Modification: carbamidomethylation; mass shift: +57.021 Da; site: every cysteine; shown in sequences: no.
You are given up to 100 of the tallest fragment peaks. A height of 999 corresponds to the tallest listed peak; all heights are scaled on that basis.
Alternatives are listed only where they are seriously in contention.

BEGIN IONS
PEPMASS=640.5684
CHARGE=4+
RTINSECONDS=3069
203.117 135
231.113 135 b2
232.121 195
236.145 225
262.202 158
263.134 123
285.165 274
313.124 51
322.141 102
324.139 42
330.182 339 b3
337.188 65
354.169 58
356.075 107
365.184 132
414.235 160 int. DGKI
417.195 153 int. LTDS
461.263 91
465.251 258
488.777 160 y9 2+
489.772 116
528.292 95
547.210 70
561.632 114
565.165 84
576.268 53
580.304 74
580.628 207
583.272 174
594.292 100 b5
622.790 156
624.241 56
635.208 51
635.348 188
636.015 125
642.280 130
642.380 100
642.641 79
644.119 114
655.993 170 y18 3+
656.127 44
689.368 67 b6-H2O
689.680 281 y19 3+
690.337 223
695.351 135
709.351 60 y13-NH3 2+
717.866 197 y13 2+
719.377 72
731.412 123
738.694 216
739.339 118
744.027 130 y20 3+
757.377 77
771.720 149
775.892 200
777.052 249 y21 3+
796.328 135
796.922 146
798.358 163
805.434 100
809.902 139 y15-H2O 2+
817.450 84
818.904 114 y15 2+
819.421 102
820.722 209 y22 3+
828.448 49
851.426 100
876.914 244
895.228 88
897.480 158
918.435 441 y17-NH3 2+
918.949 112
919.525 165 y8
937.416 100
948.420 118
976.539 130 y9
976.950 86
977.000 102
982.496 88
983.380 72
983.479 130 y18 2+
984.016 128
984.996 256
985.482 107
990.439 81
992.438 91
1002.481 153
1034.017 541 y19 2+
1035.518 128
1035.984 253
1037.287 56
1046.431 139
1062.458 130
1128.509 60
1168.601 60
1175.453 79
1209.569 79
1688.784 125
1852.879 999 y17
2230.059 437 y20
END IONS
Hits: {"VMVYTLTDSDTNKDGKIDTSDIK": "fairly high, 90%"}
PTMs: none; Molecular formula: C108H179N27O42S; Theoretical neutral mass: 2558.2422 Da; Bond coverage: 10 of 22; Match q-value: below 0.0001

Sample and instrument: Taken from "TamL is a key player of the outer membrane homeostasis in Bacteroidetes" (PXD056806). Biological source: Flavobacterium johnsoniae. Proteins were cut into peptides with trypsin. Mass spectrometer: timsTOF Pro.